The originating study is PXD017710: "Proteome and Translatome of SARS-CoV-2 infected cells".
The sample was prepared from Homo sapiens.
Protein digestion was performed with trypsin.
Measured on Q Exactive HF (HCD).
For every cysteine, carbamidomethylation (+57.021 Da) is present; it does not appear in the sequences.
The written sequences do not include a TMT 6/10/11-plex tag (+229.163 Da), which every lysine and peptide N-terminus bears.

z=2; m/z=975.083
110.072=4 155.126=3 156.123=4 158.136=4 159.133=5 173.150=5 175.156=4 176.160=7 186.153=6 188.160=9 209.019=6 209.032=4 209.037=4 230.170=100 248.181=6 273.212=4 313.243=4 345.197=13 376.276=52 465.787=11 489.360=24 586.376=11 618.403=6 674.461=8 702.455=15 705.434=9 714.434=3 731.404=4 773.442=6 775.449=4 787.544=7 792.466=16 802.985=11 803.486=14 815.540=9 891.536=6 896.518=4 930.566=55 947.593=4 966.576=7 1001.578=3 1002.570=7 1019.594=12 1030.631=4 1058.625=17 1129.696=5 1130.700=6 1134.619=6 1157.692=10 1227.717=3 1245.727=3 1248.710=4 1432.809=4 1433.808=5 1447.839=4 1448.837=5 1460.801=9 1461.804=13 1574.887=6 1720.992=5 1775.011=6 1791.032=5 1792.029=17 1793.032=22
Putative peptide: DKLDQVSSEIK - high, 99%
Formula: C77[13C]12H152N17[15N]3O27 | Theoretical neutral mass: 1948.1449 Da | Matched intensity: 70% | Protein: Very-long-chain 3-oxoacyl-CoA reductase (HSD17B12, Q53GQ0) | Residues: 85-95 | Protein's organism: Homo sapiens | Order taken from the database: none
Peaks accounted for: 230.170 whole tag; 345.197 b1; 376.276 y1; 489.360 y2; 586.376 int. KLD; 618.403 y3; 674.461 a2; 702.455 b2; 705.434 y4; 714.434 int. KLDQ; 787.544 a3; 792.466 y5; 802.985 y10++; 803.486 y10++ isotope; 815.540 b3; 891.536 y6; 930.566 b4; 1001.578 y7-H2O; 1002.570 y7-NH3; 1019.594 y7; 1030.631 a5; 1058.625 b5; 1129.696 a6; 1130.700 a6 isotope; 1134.619 y8; 1157.692 b6; 1432.809 a9; 1433.808 a9 isotope; 1460.801 b9; 1461.804 b9 isotope